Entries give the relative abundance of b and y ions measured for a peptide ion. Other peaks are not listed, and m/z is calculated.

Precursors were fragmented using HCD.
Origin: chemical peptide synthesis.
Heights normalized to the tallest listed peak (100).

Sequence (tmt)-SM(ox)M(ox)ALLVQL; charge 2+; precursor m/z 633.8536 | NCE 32
132.102 5 y1
260.160 35 y2
359.229 10 y3
464.238 3 b2
611.273 11 b3
682.310 47 b4
795.394 97 b5
908.478 100 b6
1007.547 43 b7
1135.605 2 b8

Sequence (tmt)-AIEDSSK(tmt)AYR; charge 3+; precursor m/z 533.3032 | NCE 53
175.119 100 y1
301.207 96 b1
338.182 14 y2
409.219 13 y3
414.291 42 b2
470.774 8 y6(2+)
543.334 21 b3
595.345 4 b7(2+)
658.361 31 b4
745.393 6 b5
832.425 5 b6
940.541 3 y6
1055.568 1 y7
1184.611 2 y8

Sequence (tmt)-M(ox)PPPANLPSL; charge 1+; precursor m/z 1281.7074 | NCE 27
377.206 11 b1
474.258 3 b2
711.404 2 y7
739.401 2 b5
808.456 5 y8
853.444 6 b6
905.509 100 y9
966.528 23 b7

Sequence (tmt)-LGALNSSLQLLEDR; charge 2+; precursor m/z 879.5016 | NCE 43
175.119 100 y1
290.146 41 y2
343.254 35 b1
400.276 50 b2
419.188 7 y3
471.313 66 b3
532.273 13 y4
584.397 36 b4
645.357 13 y5
698.440 30 b5
785.472 15 b6
872.504 35 b7
886.499 7 y7
973.531 7 y8
985.588 18 b8
1060.563 7 y9
1113.646 13 b9
1174.606 8 y10
1287.690 6 y11
1358.727 4 y12
1415.749 19 y13
1583.884 8 b13

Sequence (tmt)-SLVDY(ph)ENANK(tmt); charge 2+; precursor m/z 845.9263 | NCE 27
317.202 31 b1
376.276 78 y1
430.286 52 b2
490.319 19 y2
529.355 46 b3
561.356 16 y3
644.382 100 b4
675.399 20 y4
1016.454 12 b6
1047.471 70 y6
1130.497 11 b7
1162.498 29 y7
1201.534 13 b8
1261.566 31 y8
1374.650 11 y9

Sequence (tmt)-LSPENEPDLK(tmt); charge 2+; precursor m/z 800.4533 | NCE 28
343.254 59 b1
376.276 28 y1
430.286 78 b2
489.360 100 y2
585.814 5 y8(2+)
604.387 2 y3
629.330 6 y9(2+)
656.382 11 b4
701.440 40 y4
770.425 7 b5
830.482 4 y5
899.467 16 b6
944.525 5 y6
1073.568 1 y7
1111.547 16 b8
1170.620 11 y8
1257.652 5 y9